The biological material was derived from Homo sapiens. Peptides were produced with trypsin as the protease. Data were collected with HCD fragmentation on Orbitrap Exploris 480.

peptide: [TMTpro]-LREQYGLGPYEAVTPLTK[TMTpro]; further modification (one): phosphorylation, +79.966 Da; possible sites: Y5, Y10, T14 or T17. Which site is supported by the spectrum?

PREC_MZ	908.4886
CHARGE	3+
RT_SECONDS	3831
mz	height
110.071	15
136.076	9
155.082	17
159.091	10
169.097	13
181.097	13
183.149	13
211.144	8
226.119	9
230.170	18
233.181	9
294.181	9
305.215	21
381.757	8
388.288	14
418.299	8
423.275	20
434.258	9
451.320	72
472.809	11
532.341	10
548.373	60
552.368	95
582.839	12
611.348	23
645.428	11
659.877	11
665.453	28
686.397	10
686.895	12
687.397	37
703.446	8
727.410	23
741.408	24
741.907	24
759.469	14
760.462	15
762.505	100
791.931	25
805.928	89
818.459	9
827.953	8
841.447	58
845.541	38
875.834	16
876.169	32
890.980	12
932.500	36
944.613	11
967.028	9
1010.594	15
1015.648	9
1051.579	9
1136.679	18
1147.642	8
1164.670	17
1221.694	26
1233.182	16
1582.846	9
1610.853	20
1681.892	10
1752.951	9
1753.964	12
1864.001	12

A fit to y2 at 552.368, y3 at 665.453 and y4 at 762.505 is obtained with T14 and not with T17. The fragment evidence, b10++ at 741.408, b11++ at 805.928 and b12++ at 841.447, agrees with T14 but not with Y10. The fragment evidence, b11++ at 805.928, b12++ at 841.447 and b8 at 1221.694, agrees with T14 but not with Y5. site: T14 | peptide: [TMTpro]-LREQYGLGPYEAVT[Phospho]PLTK[TMTpro].

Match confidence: high
Explained peaks: 136.076 -> Y immonium | 155.082 -> internal GP | 183.149 -> internal PL-CO | 211.144 -> internal PL | 305.215 -> whole tag | 381.757 -> y4++ | 418.299 -> b1 | 423.275 -> y5-H3PO4++ | 451.320 -> y1 | 472.809 -> y6-H3PO4++ | 552.368 -> y2 | 582.839 -> b7++ | 611.348 -> b8++ | 659.877 -> b9++ | 665.453 -> y3 | 703.446 -> b3 | 741.408 -> b10++ | 741.907 -> b10++ M+1 | 762.505 -> y4 | 805.928 -> b11++ | 841.447 -> b12++ | 845.541 -> y5-H3PO4 | 875.834 -> precursor-H3PO4+++ | 876.169 -> precursor-H3PO4+++ M+1 | 890.980 -> b13++ | 932.500 -> b14-H3PO4++ | 944.613 -> y6-H3PO4 | 1015.648 -> y7-H3PO4 | 1051.579 -> b6 | 1136.679 -> a7 | 1147.642 -> b7-NH3 | 1164.670 -> b7 | 1221.694 -> b8 | 1582.846 -> a11 | 1610.853 -> b11 | 1681.892 -> b12 | 1864.001 -> b14-H3PO4